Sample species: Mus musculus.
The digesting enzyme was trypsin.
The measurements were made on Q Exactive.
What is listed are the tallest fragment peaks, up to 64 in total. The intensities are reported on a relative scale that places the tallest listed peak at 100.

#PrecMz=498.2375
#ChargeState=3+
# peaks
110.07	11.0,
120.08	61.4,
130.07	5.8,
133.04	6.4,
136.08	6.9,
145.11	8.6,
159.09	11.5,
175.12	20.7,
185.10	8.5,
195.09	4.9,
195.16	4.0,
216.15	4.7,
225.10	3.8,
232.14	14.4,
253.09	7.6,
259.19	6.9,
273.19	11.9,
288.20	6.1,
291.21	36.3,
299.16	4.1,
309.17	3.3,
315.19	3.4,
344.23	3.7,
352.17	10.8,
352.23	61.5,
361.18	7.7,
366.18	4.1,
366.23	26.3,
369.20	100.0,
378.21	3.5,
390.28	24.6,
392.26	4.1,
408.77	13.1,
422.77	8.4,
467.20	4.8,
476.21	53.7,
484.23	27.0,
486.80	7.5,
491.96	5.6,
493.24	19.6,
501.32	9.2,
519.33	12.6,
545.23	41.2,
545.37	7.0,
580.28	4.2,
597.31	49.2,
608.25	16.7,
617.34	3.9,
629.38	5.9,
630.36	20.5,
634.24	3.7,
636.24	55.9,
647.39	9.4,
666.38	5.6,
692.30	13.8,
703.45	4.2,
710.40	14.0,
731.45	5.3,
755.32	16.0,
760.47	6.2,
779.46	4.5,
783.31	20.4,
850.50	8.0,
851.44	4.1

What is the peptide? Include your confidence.
(itraq4)-SEDC(cam)FILDHGR (99%)

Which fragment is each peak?
* 175.12 = y1
* 369.20 = y3
* 185.10 = y3²⁺
* 484.23 = y4
* 597.31 = y5
* 299.16 = y5²⁺
* 710.40 = y6
* 232.14 = b1
* 361.18 = b2
* 476.21 = b3
* 636.24 = b4
* 783.31 = b5
* 352.17 = y3-NH3
* 467.20 = y4-NH3
* 580.28 = y5-NH3
* 608.25 = a4
* 755.32 = a5
* 195.09 = internal-HG
* 225.10 = internal-DH-CO
* 253.09 = internal-DH
* 366.18 = internal-LDH
* 110.07 = immonium H
* 120.08 = immonium F
* 133.04 = immonium C(cam)
* 145.11 = intact tag

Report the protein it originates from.
Gelsolin (Gsn, P13020), residues 326 to 336.

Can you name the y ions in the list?
y1, y3, y4, y5 and y6.